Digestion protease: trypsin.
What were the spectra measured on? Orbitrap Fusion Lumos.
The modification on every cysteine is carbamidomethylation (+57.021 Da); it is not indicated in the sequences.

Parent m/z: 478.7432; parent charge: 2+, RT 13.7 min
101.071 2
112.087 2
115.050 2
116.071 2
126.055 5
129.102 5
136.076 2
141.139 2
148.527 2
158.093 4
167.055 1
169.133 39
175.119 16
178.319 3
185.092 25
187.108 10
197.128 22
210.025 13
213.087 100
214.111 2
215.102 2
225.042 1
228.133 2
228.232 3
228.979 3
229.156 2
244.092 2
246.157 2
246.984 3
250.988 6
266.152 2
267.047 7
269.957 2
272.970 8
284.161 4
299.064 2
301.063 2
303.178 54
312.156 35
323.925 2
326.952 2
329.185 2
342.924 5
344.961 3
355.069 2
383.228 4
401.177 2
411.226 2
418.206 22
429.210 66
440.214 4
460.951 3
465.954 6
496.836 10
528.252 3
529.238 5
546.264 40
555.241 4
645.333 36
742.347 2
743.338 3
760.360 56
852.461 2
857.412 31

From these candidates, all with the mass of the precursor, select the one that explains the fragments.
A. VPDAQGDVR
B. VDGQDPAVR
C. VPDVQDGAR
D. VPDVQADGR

Choice C (VPDVQDGAR).

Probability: 99%
What each peak is: 101.071: imm(Q) | 112.087: imm(R-NH3) | 158.093: y1-NH3 | 169.133: a2 | 175.119: y1 | 185.092: int PD-CO | 187.108: int DV-CO | 197.128: b2 | 213.087: int PD | 215.102: int DV | 228.133: int VQ | 244.092: int QD | 246.157: y2 | 284.161: a3 | 303.178: y3 | 312.156: b3 | 383.228: a4 | 401.177: y4-NH3 | 411.226: b4 | 418.206: y4 | 429.210: y8²⁺ | 440.214: int PDVQ | 528.252: y5-H2O | 529.238: y5-NH3 | 546.264: y5 | 555.241: int PDVQD | 645.333: y6 | 742.347: y7-H2O | 743.338: y7-NH3 | 760.360: y7 | 857.412: y8